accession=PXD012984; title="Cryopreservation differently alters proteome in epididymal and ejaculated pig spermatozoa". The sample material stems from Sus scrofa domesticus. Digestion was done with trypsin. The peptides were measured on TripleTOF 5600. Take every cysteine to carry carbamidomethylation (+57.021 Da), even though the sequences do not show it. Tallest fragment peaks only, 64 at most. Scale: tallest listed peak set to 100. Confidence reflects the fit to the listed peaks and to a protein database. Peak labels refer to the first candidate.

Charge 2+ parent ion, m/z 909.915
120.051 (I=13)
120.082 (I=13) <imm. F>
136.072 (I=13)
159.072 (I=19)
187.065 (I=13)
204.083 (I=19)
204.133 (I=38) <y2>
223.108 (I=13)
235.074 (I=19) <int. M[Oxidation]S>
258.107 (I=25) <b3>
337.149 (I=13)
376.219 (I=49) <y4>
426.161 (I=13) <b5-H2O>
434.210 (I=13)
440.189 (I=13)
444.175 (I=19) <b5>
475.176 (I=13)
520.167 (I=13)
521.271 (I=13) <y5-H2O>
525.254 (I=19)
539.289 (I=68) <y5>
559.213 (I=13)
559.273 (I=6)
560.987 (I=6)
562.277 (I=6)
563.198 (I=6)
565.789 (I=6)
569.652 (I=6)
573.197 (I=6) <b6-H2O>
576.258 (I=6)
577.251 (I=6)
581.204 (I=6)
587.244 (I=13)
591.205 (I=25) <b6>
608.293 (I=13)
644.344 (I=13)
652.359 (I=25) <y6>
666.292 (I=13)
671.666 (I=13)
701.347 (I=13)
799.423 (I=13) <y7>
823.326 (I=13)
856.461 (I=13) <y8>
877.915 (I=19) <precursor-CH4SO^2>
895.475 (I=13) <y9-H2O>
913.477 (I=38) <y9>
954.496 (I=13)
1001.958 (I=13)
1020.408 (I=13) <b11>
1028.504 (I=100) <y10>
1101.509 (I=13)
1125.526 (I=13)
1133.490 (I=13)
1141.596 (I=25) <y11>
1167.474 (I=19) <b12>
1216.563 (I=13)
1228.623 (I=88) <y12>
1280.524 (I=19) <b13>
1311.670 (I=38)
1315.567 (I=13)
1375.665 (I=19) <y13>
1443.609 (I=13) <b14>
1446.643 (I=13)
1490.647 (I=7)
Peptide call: GEADAM[Oxidation]SLDGGFIYTAGK - 99%
Elemental formula: C78H119N19O29S
Theoretical neutral mass: 1817.8142 Da
Share of listed intensity explained: 60%
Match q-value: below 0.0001
Precursor neutral mass: 1817.815 Da
Residues the ladder does not order: G1-A3, D4-A5, T15-A16, G17-K18